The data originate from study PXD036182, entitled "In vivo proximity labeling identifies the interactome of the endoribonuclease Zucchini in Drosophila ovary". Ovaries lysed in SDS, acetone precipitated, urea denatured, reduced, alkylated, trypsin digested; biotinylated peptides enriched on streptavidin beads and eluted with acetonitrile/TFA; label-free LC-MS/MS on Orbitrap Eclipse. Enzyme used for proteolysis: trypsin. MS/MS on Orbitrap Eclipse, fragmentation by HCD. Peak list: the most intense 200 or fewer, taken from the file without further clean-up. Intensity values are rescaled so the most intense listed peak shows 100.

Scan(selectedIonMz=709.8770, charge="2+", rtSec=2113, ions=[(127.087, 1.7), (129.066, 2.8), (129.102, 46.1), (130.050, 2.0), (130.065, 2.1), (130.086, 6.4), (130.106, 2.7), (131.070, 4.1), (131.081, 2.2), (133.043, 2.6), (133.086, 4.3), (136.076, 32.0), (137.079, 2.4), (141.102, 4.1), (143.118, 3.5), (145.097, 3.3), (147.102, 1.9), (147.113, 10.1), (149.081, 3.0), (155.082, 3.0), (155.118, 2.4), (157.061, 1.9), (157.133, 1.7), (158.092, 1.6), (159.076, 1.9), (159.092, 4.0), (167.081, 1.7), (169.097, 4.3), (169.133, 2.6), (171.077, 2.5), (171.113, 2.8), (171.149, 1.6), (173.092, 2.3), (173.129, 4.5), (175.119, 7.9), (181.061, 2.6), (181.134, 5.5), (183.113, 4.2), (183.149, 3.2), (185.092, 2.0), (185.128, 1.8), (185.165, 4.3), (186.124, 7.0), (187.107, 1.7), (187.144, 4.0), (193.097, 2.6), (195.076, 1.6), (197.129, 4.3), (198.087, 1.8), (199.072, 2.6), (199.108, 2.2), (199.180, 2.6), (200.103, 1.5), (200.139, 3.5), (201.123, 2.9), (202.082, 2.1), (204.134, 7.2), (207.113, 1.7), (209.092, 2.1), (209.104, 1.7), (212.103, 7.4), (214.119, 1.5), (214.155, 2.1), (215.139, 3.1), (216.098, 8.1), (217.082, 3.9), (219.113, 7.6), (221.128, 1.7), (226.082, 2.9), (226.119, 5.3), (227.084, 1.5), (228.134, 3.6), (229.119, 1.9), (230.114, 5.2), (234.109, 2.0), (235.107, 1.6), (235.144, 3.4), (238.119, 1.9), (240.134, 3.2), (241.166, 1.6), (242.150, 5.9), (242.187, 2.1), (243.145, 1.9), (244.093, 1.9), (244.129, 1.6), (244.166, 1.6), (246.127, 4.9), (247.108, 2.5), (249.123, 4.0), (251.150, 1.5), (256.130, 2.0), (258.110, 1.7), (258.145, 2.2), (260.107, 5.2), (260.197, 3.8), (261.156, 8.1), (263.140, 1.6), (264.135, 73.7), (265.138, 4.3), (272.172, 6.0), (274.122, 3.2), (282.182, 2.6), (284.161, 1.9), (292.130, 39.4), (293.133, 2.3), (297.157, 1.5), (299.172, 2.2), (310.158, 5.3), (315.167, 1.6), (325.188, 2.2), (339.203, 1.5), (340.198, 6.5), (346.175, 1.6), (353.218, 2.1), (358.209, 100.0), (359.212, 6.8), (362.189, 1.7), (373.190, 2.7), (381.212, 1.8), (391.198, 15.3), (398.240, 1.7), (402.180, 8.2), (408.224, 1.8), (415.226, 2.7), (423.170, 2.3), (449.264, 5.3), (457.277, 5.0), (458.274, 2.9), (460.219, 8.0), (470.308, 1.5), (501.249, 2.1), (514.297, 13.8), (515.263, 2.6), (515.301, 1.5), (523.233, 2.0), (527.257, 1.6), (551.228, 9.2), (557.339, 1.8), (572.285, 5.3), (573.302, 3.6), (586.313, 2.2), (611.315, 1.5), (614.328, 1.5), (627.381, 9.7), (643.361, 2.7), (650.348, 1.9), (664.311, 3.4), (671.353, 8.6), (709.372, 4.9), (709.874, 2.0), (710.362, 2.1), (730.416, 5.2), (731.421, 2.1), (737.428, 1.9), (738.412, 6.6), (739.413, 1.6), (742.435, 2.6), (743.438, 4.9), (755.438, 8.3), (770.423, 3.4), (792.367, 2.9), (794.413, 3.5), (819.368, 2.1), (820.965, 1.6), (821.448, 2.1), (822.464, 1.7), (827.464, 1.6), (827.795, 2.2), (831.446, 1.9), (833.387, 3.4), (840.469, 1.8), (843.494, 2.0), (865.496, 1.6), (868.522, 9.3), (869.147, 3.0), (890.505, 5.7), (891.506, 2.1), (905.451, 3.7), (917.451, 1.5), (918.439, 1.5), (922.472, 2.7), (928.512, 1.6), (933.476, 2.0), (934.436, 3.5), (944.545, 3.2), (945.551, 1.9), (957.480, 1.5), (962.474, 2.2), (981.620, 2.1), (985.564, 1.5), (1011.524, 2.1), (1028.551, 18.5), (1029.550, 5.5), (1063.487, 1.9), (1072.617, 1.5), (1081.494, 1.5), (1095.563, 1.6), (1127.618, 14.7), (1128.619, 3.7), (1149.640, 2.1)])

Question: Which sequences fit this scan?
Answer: [+57.0215]-AYVC[+57.0215]IQLGVPGGK
ID confidence: 85%
Runners-up: something unlisted (prob. 15%)

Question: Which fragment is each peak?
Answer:
358.21	y4
264.14	a2
129.10	y1-H2O
292.13	b2
136.08	imm Y
1028.55	y10
391.20	b3
1127.62	y11
514.30	y6
147.11	y1
627.38	y7
868.52	y9
551.23	b4
755.44	y8
402.18	internal-C[+57.0215]IQ
261.16	y3
212.10	internal-PGG
204.13	y2
186.12	y2-H2O
359.21	y4 M+1
738.41	y8-NH3
340.20	y4-H2O
130.09	y1-NH3
242.15	internal-IQ
1029.55	y10 M+1
260.11	internal-VC[+57.0215]
457.28	y5
265.14	a2 M+1
197.13	internal-VP
905.45	b7
1128.62	y11 M+1
143.12	internal-LG-CO
664.31	b5
235.14	internal-YV-CO
274.12	b2-H2O
155.08	internal-PG
792.37	b6
171.11	internal-LG
129.07	b1
373.19	b3-H2O
169.13	internal-VP-CO
133.04	imm C(cam)
515.26	internal-C[+57.0215]IQL
137.08	imm Y M+1
293.13	b2 M+1
423.17	internal-YVC[+57.0215]
299.17	internal-QLG
962.47	b8
501.25	internal-VC[+57.0215]IQ
1011.52	y10-NH3
214.16	internal-IQ-CO
709.87	precursor++
523.23	a4
243.15	y3-H2O
398.24	internal-QLGV
187.11	y2-NH3
127.09	internal-PG-CO
263.14	internal-YV
244.13	y3-NH3
739.41	y8-NH3 M+1
515.30	y6 M+1